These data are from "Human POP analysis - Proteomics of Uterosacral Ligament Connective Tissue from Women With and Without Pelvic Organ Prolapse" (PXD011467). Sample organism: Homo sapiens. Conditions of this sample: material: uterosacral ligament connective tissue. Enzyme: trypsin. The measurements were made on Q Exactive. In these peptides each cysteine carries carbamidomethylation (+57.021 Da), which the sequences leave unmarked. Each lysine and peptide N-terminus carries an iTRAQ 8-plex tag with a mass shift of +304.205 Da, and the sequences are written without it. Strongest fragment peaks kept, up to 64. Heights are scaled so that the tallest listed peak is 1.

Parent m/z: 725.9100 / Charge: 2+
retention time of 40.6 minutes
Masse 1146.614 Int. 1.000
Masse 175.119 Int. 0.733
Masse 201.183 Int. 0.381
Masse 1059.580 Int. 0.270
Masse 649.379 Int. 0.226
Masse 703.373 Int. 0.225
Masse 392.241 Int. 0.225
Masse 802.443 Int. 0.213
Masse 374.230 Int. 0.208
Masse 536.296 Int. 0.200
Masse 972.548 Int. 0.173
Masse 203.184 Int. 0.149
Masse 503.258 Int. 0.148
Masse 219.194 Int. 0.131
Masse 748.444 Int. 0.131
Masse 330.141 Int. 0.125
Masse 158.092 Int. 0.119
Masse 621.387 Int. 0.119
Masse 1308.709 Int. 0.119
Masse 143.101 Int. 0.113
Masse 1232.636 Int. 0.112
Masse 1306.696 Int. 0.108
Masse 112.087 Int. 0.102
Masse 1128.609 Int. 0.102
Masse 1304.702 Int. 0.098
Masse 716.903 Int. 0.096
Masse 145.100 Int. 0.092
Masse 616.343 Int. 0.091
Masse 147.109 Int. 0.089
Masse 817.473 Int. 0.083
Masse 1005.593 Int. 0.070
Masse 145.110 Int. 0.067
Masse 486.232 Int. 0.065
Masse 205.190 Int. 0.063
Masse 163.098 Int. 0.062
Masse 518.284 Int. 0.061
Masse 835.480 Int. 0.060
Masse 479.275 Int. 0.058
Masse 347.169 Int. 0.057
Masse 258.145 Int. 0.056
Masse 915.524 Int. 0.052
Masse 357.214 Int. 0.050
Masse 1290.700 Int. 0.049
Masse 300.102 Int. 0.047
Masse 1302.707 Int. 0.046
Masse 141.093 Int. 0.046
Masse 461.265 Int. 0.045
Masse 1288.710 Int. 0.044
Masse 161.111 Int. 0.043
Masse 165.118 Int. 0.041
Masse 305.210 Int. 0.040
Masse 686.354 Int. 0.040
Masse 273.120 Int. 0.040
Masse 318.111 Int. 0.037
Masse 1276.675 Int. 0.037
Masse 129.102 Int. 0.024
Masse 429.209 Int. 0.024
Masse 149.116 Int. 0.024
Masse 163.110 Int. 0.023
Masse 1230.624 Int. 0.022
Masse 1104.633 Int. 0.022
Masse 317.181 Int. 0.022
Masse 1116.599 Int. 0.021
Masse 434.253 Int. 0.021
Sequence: SSGIVSLGVGDR (firm)
PTMs: only the fixed ones
Error: -2.7 ppm
Bond coverage: 10 of 11
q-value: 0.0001
Protein: Collagen alpha-3(VI) chain (COL6A3, P12111)
Protein positions: 1565-1576
Protein's organism: Homo sapiens
Measured neutral mass: 1449.805 Da
Assignments:
112.09: imm(R-NH3)
158.09: y1-NH3+
175.12: y1+
258.15: internal-SGI
273.12: y2-NH3+
330.14: y3-NH3+
347.17: y3+
357.21: internal-SGIV
392.24: b1+
429.21: y4-NH3+
461.27: b2-H2O+
479.28: b2+
486.23: y5-NH3+
503.26: y5+
518.28: b3-H2O+
536.30: b3+
616.34: y6+
621.39: a4+
649.38: b4+
686.35: y7-NH3+
703.37: y7+
716.90: prec-H2O++
748.44: b5+
802.44: y8+
817.47: b6-H2O+
835.48: b6+
915.52: y9+
972.55: y10+
1005.59: b8+
1059.58: y11+